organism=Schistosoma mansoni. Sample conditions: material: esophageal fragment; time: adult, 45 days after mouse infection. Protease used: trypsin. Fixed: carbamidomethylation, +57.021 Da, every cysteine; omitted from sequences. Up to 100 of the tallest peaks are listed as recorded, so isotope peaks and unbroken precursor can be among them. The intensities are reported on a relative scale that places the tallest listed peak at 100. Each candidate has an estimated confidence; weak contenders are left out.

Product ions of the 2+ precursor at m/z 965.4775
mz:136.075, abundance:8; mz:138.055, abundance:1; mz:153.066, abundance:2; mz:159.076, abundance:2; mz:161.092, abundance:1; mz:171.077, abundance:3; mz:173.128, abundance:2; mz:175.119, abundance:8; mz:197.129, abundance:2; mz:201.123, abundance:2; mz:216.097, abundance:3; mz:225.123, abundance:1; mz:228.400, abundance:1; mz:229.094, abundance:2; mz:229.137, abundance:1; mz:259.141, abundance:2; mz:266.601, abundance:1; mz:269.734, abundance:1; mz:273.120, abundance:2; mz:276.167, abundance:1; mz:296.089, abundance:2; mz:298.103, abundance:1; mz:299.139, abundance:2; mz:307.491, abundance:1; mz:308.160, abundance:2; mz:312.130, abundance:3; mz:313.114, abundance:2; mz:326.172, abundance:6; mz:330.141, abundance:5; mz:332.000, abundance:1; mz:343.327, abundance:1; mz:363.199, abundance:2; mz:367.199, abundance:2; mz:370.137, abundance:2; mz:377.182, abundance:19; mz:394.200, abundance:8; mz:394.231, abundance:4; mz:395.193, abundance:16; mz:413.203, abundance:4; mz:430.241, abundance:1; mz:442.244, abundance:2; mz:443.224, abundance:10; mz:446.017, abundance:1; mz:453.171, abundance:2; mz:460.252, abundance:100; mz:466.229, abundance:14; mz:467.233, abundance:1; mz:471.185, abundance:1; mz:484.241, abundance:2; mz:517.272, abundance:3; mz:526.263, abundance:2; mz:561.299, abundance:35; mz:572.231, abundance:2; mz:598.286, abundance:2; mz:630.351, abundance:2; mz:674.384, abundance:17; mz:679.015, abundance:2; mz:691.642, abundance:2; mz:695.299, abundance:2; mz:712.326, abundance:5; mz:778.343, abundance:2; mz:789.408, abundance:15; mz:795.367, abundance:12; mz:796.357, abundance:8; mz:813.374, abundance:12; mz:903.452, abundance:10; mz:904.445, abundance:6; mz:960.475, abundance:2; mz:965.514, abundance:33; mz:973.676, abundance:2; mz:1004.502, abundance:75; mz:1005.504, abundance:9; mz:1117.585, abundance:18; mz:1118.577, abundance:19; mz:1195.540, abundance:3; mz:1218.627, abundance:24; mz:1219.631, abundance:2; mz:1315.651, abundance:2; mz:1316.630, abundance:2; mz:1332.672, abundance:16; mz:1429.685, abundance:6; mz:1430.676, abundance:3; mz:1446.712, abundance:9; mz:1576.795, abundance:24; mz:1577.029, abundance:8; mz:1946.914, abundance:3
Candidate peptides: {"[Gln->pyro-Glu]-QLTSANNTITNDITPSTR": 0.99}
Modified residues: cyclisation to pyroglutamate on the N-terminus; Molecular formula: C79H132N24O32; Precursor error: -1.8 ppm; Explained intensity: 70%; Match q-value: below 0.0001; Observed mass: 1928.940 Da; Order not fixed by the main ion series: Q1-L2
Fragment matches:
175.119 y1 +R
276.167 y2 +T
363.199 y3 +S
460.252 y4 +P
561.299 y5 +T
674.384 y6 +I
789.408 y7 +D
903.452 y8 +N
1004.502 y9 +T
1117.585 y10 +I
1218.627 y11 +T
1332.672 y12 +N
1446.712 y13 +N
225.123 b2 +[Gln->pyro-Glu]-QL
326.172 b3 +T
413.203 b4 +S
484.241 b5 +A
598.286 b6 +N
712.326 b7 +N
813.374 b8 +T
259.141 y2-NH3
442.244 y4-H2O
443.224 y4-NH3
1315.651 y12-NH3
1429.685 y13-NH3
308.160 b3-H2O
395.193 b4-H2O
466.229 b5-H2O
695.299 b7-NH3
795.367 b8-H2O
197.129 a2
159.076 int(SA)
216.097 int(NT)
229.094 int(NN)
273.120 int(SAN)
312.130 int(NNT-H2O)
330.141 int(NNT)
467.233 b5-H2O isotope
1005.504 y9 isotope
1219.631 y11 isotope
1430.676 y13-NH3 isotope